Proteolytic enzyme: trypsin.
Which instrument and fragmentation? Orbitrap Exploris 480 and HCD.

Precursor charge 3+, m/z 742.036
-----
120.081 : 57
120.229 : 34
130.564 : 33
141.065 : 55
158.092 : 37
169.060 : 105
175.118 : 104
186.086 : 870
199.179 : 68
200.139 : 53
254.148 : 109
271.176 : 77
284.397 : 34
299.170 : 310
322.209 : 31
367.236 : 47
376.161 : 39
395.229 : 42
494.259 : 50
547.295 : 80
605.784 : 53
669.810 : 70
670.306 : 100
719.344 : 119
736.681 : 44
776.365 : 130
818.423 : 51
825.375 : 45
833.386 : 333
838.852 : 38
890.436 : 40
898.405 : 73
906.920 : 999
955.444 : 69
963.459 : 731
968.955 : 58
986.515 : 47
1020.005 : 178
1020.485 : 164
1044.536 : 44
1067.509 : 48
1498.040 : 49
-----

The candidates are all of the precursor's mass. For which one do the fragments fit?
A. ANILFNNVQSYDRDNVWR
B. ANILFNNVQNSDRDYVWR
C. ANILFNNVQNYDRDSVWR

Candidate C.

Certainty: near certain, 99%
Identified fragments:
y1+: 175.118
y4+: 547.295
y6+: 818.423
y9++: 605.784
y10++: 669.810
y11++: 719.344
y12++: 776.365
y13++: 833.386
y14++: 906.920
y15++: 963.459
y16++: 1020.005
b2+: 186.086
b3+: 299.170
y14-NH3++: 898.405
b2-NH3+: 169.060
b4-NH3+: 395.229
a2+: 158.092
a3+: 271.176
int. FNN: 376.161
F immonium: 120.081
y10++ isotope: 670.306